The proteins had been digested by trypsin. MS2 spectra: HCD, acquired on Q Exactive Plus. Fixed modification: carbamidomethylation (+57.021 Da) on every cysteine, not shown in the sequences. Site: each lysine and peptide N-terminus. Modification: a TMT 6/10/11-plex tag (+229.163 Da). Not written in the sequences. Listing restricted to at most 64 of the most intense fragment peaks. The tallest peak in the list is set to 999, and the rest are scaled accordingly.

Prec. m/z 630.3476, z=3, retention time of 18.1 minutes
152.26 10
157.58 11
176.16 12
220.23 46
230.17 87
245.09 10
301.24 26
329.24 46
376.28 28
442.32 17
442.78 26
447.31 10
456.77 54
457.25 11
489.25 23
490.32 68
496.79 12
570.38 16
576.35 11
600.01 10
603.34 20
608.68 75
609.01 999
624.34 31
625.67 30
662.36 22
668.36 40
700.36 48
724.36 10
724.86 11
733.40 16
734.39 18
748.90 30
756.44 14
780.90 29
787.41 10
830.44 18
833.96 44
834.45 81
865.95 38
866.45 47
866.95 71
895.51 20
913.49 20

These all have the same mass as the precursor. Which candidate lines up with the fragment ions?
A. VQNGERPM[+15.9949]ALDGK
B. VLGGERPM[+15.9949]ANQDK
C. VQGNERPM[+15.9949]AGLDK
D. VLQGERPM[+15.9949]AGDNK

VLQGERPM[+15.9949]AGDNK, candidate D. Tally of matched b and y ions: 4 for A, 6 for B, 4 for C and 13 for D.

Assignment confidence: 98%
Interpreted peaks:
tag ion	230.17
a1	301.24
b1	329.24
y1	376.28
b2	442.32
b6(2+)	456.77
y7-64(2+)	457.25
y7(2+)	489.25
y2	490.32
b7-17(2+)	496.79
b3	570.38
prec-64(3+)	609.01
prec-18(3+)	624.34
y4	662.36
b11(2+)	700.36
y11(2+)	724.36
y11(2+) M+1	724.86
y5	733.40
y12-64(2+)	748.90
b5	756.44
y12(2+)	780.90
b6-17	895.51
y7-64	913.49